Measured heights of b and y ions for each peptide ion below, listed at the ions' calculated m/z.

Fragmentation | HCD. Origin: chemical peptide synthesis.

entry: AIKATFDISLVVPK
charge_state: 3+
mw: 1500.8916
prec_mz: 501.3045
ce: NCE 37
mz_values: [147.113,185.128,244.166,313.223,343.234,384.261,442.302,485.308,555.386,632.377,642.419,747.404,755.503,860.488,947.520]
intensity_values: [11.0,5.0,100.0,3.0,17.0,8.0,13.0,6.0,8.0,3.0,21.0,22.0,2.0,2.0,1.0]
assignment: ["y1","b2","y2","b3","y3","b4","y4","b5","y5","b6","y6","b7","y7","b8","b9"]

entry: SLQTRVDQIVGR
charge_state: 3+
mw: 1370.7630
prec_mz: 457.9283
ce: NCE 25
mz_values: [201.123,232.140,331.209,444.293,471.778,522.301,572.352,586.331,642.873,687.378,928.485]
intensity_values: [10.0,2.0,7.0,4.0,2.0,26.0,3.0,100.0,2.0,1.0,2.0]
assignment: ["b2","y2","y3","y4","y8^2","y9^2","y5","b5","y11^2","y6","b8"]

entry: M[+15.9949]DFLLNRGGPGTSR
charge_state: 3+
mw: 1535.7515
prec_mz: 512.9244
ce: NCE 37
mz_values: [175.119,259.140,262.151,263.070,363.199,394.212,410.138,420.220,451.234,507.776,517.273,564.318,574.294,631.316,637.852,695.365]
intensity_values: [17.0,5.0,4.0,24.0,2.0,5.0,16.0,5.0,38.0,96.0,12.0,100.0,9.0,27.0,72.0,36.0]
assignment: ["y1","y5^2","y2","b2","y3","y8^2","b3","y4","y9^2","y10^2","y5","y11^2","y6","y7","y12^2","y13^2"]

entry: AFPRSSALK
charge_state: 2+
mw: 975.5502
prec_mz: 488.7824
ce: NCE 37
mz_values: [147.113,219.113,260.197,331.234,359.188,379.730,418.266,453.264,472.267,505.298,559.299,646.331,661.399,717.368,758.452,830.452,905.520]
intensity_values: [82.0,14.0,15.0,2.0,1.0,28.0,2.0,9.0,8.0,4.0,3.0,20.0,3.0,100.0,82.0,29.0,2.0]
assignment: ["y1","b2","y2","y3","b7^2","y7^2","y4","y8^2","b4","y5","b5","b6","y6","b7","y7","b8","y8"]

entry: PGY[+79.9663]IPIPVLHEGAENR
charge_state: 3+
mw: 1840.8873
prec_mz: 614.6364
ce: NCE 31
mz_values: [155.081,175.119,289.162,398.111,406.686,418.204,463.228,489.242,511.195,512.762,546.263,561.289,584.302,608.248,617.831,648.823,666.357,675.306,721.332,722.899,777.374,812.365,844.414,872.925,917.453,925.449,1024.517,1030.537,1121.570,1331.707]
intensity_values: [8.0,3.0,16.0,39.0,52.0,2.0,23.0,3.0,70.0,1.0,45.0,100.0,11.0,20.0,6.0,9.0,30.0,59.0,78.0,7.0,3.0,59.0,5.0,9.0,17.0,26.0,7.0,14.0,38.0,3.0]
assignment: ["b2","y1","y2","b3","y7^2","y3","y8^2","y4","b4","y9^2","y5","y10^2","b10^2","b5","y11^2","b11^2","y12^2","y6","b6","y13^2","b14^2","y7","y14^2","y15^2","b8","y8","y9","b9","y10","y12"]

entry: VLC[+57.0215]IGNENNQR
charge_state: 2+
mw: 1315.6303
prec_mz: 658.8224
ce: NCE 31
mz_values: [175.119,213.160,303.178,373.190,417.220,531.263,543.296,552.746,660.306,774.349,831.370,944.454,1104.485,1217.569]
intensity_values: [8.0,17.0,2.0,35.0,4.0,12.0,1.0,12.0,7.0,14.0,100.0,44.0,42.0,2.0]
assignment: ["y1","b2","y2","b3","y3","y4","b5","y9^2","y5","y6","y7","y8","y9","y10"]

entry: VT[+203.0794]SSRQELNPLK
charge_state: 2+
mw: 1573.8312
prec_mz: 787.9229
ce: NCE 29
mz_values: [147.113,260.197,357.250,471.293,584.377,991.469,1104.553,1218.596,1428.733]
intensity_values: [33.0,5.0,100.0,23.0,7.0,19.0,9.0,100.0,18.0]
assignment: ["y1","y2","y3","y4","y5","b7","b8","b9","b11"]

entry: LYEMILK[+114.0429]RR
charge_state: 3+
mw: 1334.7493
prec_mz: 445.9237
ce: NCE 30
mz_values: [175.119,277.155,343.725,400.267,465.787,530.308,611.840]
intensity_values: [3.0,3.0,1.0,2.0,19.0,97.0,100.0]
assignment: ["y1","b2","y4^2","y5^2","y6^2","y7^2","y8^2"]

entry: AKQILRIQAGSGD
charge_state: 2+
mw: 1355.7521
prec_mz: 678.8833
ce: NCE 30
mz_values: [134.045,191.066,200.139,278.098,328.198,335.120,406.157,441.282,476.309,511.827,534.215,540.338,554.366,579.317,583.854,612.365,643.365,647.299,710.467,803.401,823.551,916.485,951.610,1022.647,1029.569,1079.668,1157.627,1166.700]
intensity_values: [6.0,21.0,76.0,17.0,47.0,15.0,40.0,23.0,10.0,24.0,14.0,19.0,10.0,4.0,37.0,22.0,26.0,8.0,22.0,41.0,25.0,69.0,52.0,19.0,75.0,12.0,100.0,3.0]
assignment: ["y1","y2","b2","y3","b3","y4","y5","b4","b8^2","b9^2","y6","b10^2","b5","y11^2","b11^2","b12^2","y12^2","y7","b6","y8","b7","y9","b8","b9","y10","b10","y11","b11"]

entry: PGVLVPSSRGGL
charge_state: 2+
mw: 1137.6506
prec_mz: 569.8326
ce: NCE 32
mz_values: [155.081,254.150,337.185,367.234,466.302,489.278,576.310,673.363,772.431,885.515,984.584,1041.605]
intensity_values: [16.0,33.0,2.0,34.0,12.0,1.0,2.0,100.0,22.0,18.0,4.0,7.0]
assignment: ["b2","b3","y7^2","b4","b5","y5","y6","y7","y8","y9","y10","y11"]

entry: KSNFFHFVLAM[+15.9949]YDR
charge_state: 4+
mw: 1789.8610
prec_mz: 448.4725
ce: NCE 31
mz_values: [175.119,227.108,290.146,300.626,330.177,336.145,381.190,453.209,454.724,477.246,504.259,560.801,596.319,600.245,624.314,671.282,761.373,908.441,1007.510]
intensity_values: [41.0,3.0,30.0,4.0,2.0,1.0,37.0,100.0,67.0,4.0,68.0,35.0,20.0,20.0,8.0,5.0,20.0,6.0,5.0]
assignment: ["y1","y3^2","y2","y4^2","b3","y5^2","b6^2","y3","b7^2","b4","b8^2","b9^2","b10^2","y4","b5","y5","b6","b7","b8"]